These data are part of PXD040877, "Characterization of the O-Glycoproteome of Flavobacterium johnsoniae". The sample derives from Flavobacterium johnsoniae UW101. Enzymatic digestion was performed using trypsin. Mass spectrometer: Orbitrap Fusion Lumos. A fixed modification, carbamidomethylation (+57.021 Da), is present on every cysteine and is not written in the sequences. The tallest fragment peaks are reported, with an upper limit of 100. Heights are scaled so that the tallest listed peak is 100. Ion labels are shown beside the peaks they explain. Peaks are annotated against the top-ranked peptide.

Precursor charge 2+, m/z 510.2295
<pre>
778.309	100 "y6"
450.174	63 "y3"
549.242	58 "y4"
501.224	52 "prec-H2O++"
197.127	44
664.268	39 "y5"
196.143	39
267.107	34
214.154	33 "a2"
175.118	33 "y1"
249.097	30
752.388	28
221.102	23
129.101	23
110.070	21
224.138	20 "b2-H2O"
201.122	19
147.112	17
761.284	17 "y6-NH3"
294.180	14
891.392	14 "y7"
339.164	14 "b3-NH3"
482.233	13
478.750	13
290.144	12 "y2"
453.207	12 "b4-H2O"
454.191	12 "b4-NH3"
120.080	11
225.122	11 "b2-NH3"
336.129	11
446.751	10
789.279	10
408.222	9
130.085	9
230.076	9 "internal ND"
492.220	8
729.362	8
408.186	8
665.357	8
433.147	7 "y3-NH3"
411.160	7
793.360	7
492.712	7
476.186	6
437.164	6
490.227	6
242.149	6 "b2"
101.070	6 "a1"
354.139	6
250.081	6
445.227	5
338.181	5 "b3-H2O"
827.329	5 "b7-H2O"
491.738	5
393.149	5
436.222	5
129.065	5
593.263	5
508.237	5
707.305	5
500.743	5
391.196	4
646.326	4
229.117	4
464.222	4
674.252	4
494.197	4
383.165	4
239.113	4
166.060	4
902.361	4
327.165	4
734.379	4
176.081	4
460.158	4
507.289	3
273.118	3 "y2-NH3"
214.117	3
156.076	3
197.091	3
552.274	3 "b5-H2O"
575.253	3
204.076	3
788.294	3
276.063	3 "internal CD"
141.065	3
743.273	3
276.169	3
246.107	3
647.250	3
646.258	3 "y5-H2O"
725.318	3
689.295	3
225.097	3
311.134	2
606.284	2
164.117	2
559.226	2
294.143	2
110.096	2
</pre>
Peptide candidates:
- QLNDVCDR: 0.99
Modifications: only the fixed ones
Molecular formula: C39H66N14O16S
Theoretical neutral mass: 1018.4502 Da
Precursor mass error: -5.6 ppm
Residues whose order the peaks leave open: none